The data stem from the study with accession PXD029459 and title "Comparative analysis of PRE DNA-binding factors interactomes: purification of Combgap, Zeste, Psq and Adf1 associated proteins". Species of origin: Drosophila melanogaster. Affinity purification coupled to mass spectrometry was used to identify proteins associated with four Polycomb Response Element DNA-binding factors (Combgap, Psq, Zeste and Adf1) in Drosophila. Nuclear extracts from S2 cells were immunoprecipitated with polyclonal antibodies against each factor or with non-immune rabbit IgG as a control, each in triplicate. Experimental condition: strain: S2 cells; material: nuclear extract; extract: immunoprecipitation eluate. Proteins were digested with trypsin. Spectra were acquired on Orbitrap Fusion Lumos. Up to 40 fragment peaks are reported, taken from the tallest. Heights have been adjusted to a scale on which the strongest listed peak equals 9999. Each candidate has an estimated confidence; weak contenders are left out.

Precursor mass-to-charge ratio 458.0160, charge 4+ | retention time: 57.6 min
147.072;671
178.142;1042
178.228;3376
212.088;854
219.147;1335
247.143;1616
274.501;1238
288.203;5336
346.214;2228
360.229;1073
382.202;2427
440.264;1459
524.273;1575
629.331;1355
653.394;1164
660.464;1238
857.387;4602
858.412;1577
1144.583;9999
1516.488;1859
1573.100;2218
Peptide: VFVIILPEGAHHLDLR
Conf.: 0.90
Precursor error: -0.6 ppm
Cleavages seen: 6 of 15
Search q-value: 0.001
From protein: Lysosomal Pro-X carboxypeptidase (38C.55, Q9VIM0)
Peak assignments:
147.072;671 "none"
178.142;1042 "none"
178.228;3376 "none"
212.088;854 "none"
219.147;1335 "a(2)"
247.143;1616 "b(2)"
274.501;1238 "none"
288.203;5336 "y(2)"
346.214;2228 "b(3)"
360.229;1073 "FVI internal"
382.202;2427 "y(10)+++"
440.264;1459 "none"
524.273;1575 "y(9)++"
629.331;1355 "y(11)++"
653.394;1164 "none"
660.464;1238 "none"
857.387;4602 "none"
858.412;1577 "none"
1144.583;9999 "y(10)"
1516.488;1859 "none"
1573.100;2218 "none"